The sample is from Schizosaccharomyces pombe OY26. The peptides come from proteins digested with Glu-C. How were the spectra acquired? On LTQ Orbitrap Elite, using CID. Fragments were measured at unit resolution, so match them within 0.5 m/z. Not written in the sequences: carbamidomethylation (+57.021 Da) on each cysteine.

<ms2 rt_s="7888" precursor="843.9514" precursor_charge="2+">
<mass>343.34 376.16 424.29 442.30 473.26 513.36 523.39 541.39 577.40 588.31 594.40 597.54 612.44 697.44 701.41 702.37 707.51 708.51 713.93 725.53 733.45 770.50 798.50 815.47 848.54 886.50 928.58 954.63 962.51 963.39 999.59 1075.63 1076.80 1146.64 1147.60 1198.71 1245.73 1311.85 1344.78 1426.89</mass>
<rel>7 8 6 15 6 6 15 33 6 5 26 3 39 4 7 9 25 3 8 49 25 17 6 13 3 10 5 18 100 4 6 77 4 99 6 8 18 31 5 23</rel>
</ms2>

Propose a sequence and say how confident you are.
{"TIQVVAINDPFIDLE": "99%"}

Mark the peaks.
376.16  y3
733.45  y6
848.54  y7
962.51  y8
1075.63  y9
1146.64  y10
1245.73  y11
1344.78  y12
343.34  b3
442.30  b4
541.39  b5
612.44  b6
725.53  b7
954.63  b9
1198.71  b11
1311.85  b12
1426.89  b13
424.29  b4-H2O
523.39  b5-H2O
594.40  b6-H2O
707.51  b7-H2O
513.36  a5
697.44  a7
963.39  y8 M+1
1076.80  y9 M+1
1147.60  y10 M+1

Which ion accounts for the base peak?
mz=962.51; ion=y8; description=the last 8 residues (NDPFIDLE), charge 1+

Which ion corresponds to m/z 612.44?
m/z 612.44 is assigned as b6, that is, the first 6 residues (TIQVVA), charge 1+.

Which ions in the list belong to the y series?
y3, y6, y7, y8, y9, y10, y11 and y12.

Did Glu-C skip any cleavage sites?
No missed cleavages.